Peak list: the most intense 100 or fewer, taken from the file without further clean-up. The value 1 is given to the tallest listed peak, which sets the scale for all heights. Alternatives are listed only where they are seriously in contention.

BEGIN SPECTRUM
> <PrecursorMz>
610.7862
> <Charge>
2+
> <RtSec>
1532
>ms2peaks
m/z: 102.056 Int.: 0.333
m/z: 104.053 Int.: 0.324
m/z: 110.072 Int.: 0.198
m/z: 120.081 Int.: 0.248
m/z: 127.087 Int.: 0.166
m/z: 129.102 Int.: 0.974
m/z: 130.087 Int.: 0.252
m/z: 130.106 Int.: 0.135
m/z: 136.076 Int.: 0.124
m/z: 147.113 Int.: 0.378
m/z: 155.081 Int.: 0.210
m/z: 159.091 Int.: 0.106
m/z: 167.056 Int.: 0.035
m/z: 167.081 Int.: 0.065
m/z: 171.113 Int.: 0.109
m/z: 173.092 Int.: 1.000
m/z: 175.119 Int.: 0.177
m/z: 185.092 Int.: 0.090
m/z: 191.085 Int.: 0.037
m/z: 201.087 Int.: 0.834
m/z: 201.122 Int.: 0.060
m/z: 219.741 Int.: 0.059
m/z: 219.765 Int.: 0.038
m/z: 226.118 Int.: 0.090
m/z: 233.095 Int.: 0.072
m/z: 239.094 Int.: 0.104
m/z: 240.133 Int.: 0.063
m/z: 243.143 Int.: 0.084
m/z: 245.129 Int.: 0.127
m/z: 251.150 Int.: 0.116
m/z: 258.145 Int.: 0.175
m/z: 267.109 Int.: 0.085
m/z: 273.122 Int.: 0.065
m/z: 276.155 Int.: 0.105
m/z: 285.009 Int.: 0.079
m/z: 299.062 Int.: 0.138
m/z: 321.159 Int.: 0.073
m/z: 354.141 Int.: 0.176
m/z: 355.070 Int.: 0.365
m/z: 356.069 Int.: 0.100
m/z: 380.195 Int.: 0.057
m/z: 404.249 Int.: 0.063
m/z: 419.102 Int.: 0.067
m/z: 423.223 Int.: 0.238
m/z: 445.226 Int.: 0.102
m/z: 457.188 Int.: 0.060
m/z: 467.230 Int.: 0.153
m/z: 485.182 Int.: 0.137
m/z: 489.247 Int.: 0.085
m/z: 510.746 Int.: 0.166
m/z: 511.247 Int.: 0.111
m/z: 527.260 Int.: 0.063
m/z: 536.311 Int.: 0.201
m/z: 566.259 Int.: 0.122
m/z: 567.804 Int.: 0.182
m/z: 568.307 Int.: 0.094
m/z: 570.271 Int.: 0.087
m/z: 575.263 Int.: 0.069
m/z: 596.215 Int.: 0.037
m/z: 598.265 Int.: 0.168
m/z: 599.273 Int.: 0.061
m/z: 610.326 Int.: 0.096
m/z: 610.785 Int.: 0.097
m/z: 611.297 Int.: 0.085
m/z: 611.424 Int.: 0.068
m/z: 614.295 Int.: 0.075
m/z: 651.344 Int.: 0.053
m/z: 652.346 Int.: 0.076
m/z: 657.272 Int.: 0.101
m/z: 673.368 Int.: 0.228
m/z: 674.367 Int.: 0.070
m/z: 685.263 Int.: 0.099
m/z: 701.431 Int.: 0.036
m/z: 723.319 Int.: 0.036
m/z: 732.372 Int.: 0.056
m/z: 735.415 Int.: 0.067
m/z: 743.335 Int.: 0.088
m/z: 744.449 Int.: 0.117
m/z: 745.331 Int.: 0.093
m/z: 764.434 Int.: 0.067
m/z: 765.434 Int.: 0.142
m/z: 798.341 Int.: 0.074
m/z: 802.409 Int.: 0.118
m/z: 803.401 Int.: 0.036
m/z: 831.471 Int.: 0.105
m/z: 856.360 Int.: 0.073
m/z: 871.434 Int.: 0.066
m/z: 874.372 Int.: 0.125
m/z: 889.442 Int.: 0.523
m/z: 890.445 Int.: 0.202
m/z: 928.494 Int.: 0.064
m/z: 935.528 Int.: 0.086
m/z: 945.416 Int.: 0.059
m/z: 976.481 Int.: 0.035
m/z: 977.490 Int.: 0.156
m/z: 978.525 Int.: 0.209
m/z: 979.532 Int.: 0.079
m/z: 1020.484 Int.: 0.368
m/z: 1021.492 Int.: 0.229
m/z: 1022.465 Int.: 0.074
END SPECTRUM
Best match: AEMSEHLFEK
Reliability: near certain, 99%
Elemental formula: C53H81N13O18S
Calculated monoisotopic mass: 1219.5543 Da
Intensity explained: 60%
Bond coverage: 9 of 9
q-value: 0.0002
Order not shown by the fragments: none
Labelled peaks: 102.06 imm. E, 104.05 imm. M, 110.07 imm. H, 120.08 imm. F, 129.10 y1-H2O, 130.09 y1-NH3, 130.11 y1-H2O M+1, 147.11 y1, 173.09 a2, 201.09 b2, 251.15 HL internal, 258.15 y2-H2O, 267.11 EH internal, 276.16 y2, 354.14 SEH internal, 380.20 EHL internal, 423.22 y3, 445.23 y7++, 485.18 MSEH internal, 510.75 y8++, 511.25 y8++ M+1, 527.26 EHLF internal, 536.31 y4, 566.26 y9-H2O++, 575.26 y9++, 610.79 precursor++, 657.27 a6, 673.37 y5, 674.37 y5 M+1, 685.26 b6, 798.34 b7, 802.41 y6, 871.43 y7-H2O, 889.44 y7, 890.45 y7 M+1, 945.42 b8, 1020.48 y8, 1021.49 y8 M+1

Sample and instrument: Protease: trypsin. Spectra were acquired on Q Exactive.